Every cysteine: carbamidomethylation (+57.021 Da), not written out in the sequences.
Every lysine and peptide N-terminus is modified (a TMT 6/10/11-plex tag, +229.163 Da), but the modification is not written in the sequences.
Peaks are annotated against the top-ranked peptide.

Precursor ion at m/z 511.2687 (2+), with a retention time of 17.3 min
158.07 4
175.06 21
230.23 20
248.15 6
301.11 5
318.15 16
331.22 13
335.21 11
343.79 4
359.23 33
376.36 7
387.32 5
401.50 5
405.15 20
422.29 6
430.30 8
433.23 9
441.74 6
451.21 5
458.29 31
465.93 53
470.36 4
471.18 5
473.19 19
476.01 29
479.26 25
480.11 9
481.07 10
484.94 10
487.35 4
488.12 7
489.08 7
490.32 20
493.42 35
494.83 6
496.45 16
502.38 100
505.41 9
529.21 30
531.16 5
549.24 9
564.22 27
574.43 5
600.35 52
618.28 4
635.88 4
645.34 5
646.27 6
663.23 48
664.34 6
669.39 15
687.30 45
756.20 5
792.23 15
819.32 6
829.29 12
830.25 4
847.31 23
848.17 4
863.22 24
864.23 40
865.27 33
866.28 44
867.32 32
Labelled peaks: y1-17 at 158.07, y1 at 175.06, y2-17 at 318.15, a1 at 331.22, y2 at 335.21, b1 at 359.23, y3-17 at 405.15, y3 at 422.29, a2 at 430.30, b2 at 458.29, y4 at 493.42, precursor-18^2 at 502.38, b3 at 529.21, y5 at 564.22, b4 at 600.35, y6-18 at 645.34, y6-17 at 646.27, y6 at 663.23, y6 M+1 at 664.34, b5-18 at 669.39, b5 at 687.30, b6-18 at 829.29, b6-18 M+1 at 830.25, b6 at 847.31, b6 M+1 at 848.17
Candidate: EVAASCR
Confidence in the match: 0.99
Competing matches: n/a
Modified residues: only the fixed ones | Formula: C38[13C]4H73N12[15N]O14S | Calculated monoisotopic mass: 1020.5225 Da | Protein: Transmembrane protein 132B (Tmem132b, F7BAB2) | Location: 172-178 | Organism: Mus musculus | Precursor neutral mass: 1020.523 Da | Stretches of unproven order: none

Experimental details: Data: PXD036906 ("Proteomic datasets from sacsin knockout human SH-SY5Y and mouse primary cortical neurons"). Organism(s): Mus musculus. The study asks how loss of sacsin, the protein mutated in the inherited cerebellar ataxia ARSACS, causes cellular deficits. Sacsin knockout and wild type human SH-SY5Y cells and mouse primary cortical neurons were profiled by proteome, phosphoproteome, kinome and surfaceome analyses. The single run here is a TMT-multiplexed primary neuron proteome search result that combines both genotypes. The proteins had been digested by trypsin. Precursor fragmentation: CID. Low-resolution MS/MS; allow 0.5 m/z on fragment masses.